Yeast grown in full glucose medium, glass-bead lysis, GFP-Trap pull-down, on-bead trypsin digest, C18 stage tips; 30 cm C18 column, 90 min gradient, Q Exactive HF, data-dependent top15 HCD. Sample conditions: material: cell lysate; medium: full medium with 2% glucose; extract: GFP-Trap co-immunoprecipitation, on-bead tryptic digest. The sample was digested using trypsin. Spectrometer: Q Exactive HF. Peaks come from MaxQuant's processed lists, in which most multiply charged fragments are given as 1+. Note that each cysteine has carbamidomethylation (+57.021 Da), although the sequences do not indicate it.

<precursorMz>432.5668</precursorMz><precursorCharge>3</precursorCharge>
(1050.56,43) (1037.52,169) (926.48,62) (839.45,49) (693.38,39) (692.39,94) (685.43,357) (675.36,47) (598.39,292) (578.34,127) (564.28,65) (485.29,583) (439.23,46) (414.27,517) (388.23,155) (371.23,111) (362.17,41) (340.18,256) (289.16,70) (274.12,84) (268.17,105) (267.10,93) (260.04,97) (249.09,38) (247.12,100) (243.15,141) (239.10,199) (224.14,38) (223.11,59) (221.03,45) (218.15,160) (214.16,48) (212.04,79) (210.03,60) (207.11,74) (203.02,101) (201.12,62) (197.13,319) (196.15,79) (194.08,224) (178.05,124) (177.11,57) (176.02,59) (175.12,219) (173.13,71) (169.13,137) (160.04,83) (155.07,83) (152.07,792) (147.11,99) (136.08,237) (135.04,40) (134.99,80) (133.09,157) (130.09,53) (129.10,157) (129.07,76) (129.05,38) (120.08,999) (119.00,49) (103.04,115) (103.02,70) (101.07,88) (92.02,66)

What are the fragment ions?
175.12 -> y1; 578.34 -> y4; 692.39 -> y5; 839.45 -> y6; 926.48 -> y7; 675.36 -> y5-NH3; 1037.52 -> y8-NH3; 224.14 -> b2-H2O; 439.23 -> b4-H2O; 101.07 -> a1; 214.16 -> a2; 120.08 -> immonium F

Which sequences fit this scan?
1. QIQSFNFQKR | 99%